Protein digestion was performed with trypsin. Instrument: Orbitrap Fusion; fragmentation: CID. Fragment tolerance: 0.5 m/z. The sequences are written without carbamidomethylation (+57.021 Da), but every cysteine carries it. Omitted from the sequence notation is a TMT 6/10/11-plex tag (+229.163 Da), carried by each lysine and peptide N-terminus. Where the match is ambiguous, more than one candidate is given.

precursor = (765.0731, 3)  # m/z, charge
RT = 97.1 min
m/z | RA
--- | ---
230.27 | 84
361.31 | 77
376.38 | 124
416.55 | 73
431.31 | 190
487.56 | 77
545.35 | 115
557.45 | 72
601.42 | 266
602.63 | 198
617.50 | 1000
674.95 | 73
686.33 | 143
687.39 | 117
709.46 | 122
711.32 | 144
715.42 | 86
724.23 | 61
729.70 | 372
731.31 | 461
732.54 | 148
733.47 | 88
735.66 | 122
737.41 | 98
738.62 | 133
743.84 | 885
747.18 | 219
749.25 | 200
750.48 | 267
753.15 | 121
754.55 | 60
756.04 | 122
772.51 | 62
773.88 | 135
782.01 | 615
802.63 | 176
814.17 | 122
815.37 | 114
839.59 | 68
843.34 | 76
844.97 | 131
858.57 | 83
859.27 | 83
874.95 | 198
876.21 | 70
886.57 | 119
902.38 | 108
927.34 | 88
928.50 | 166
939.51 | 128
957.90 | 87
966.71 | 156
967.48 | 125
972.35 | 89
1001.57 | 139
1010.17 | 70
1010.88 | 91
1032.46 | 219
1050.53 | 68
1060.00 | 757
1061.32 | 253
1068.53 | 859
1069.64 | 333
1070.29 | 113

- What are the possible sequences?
    WEADTLDKEGLSESVR (confidence 0.99)

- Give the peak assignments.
  617.50 → y9++
1060.00 → b15++
782.01 → y12++
731.31 → b4 or y11++
874.95 → y14++
802.63 → b10++
1001.57 → b14-H2O++
773.88 → b9++
939.51 → y15++
709.46 → b8++
545.35 → b2
902.38 → b12++
1010.88 → b14++
361.31 → y3
674.95 → y10++
876.21 → y8
839.59 → y13++

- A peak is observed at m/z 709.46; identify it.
  m/z 709.46 is assigned as b8++, that is, the first 8 residues (WEADTLDK), charge 2+.